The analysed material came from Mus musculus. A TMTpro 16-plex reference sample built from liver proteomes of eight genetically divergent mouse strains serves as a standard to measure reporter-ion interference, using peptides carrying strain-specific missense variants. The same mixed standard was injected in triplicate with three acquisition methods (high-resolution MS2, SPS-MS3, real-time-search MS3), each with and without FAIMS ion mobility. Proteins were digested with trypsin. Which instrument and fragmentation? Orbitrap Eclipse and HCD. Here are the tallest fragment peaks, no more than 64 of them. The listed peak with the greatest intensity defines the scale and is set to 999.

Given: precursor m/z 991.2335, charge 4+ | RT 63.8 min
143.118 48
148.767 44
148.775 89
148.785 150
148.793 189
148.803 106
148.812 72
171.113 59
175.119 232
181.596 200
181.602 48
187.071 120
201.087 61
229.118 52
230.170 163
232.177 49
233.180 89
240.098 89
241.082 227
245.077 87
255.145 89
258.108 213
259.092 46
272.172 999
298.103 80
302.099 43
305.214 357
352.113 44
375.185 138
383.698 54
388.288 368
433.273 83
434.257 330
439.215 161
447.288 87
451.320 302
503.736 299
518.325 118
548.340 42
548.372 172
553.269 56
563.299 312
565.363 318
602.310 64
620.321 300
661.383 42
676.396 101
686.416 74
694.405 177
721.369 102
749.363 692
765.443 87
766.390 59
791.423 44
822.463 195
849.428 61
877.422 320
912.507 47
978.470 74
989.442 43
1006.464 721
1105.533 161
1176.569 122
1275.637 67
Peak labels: b6 (1006.46), b4 (749.36), whole tag (305.21), b1 (434.26), b5 (877.42), y2 (565.36), b2 (563.30), y1 (451.32), b3 (620.32), int. EE-H2O (241.08), int. EQ (258.11), y5 (822.46), y3 (694.41), b7 (1105.53), b8 (1176.57), int. EG (187.07), a4 (721.37), y3-H2O (676.40), int. EQ-H2O (240.10), int. DE (245.08), y4 (765.44), a6 (978.47), b9 (1275.64), b3-H2O (602.31), int. EA (201.09), a5 (849.43), int. VA (171.11), int. EV (229.12), int. VA-CO (143.12), int. EE (259.09), int. DENK(+304.21) (791.42), b6-NH3 (989.44), int. DEG (302.10), y2-NH3 (548.34)
Peptide candidates:
1. (+304.21)-EEGEQEVAVDEGSDENK(+304.21)VEAEEEGAENK(+304.21) (high)
Modified residues: a TMTpro tag on the N-terminus, a TMTpro tag on K17 and a TMTpro tag on K28; Calculated mass: 3960.9018 Da; Error: +0.8 ppm; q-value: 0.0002; Source protein: High mobility group nucleosome-binding domain-containing protein 5 (Hmgn5, Q9JL35); Location: 364-391; Observed mass: 3960.905 Da